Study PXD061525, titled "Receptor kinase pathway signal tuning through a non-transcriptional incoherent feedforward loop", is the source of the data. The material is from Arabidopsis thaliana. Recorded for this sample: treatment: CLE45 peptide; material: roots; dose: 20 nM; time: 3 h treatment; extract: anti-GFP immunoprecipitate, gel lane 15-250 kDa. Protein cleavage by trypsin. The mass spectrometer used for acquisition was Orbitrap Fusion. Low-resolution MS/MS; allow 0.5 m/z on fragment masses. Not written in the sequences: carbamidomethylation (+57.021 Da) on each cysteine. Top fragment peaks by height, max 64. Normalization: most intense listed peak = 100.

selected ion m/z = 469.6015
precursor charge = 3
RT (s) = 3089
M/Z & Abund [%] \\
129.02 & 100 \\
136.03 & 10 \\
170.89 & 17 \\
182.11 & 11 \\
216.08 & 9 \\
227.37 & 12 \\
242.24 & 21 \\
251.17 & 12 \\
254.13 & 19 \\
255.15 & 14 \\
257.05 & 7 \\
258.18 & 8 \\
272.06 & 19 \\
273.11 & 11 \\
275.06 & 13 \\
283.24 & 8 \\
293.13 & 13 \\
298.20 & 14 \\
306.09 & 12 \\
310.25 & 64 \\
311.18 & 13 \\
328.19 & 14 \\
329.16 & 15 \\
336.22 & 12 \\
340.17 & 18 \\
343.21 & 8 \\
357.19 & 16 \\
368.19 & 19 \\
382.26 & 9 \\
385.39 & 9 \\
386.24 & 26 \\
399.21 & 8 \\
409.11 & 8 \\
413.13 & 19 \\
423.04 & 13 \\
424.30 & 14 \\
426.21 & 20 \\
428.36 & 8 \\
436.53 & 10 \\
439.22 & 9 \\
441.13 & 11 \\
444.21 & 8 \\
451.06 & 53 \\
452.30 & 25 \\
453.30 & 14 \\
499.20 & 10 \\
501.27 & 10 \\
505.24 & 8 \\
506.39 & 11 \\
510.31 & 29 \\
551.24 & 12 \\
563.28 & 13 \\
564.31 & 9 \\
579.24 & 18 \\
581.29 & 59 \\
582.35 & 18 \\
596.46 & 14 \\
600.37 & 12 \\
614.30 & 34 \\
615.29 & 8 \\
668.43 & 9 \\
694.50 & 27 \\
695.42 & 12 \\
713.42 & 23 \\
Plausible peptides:
1) LGSQLDVLASIKY (prob. 0.99)
Formula: C64H107N15O20; Bond coverage: 8 of 12; Precursor neutral mass: 1405.783 Da
Fragment annotation:
m/z 136.03: immonium Y
m/z 182.11: y1
m/z 258.18: b3
m/z 293.13: y2-NH3
m/z 310.25: y2
m/z 357.19: b7(2+)
m/z 368.19: b4-H2O
m/z 386.24: b4
m/z 510.31: y4
m/z 581.29: y5
m/z 582.35: y5+i
m/z 614.30: b6
m/z 615.29: b6+i
m/z 694.50: y6
m/z 695.42: y6+i
m/z 713.42: b7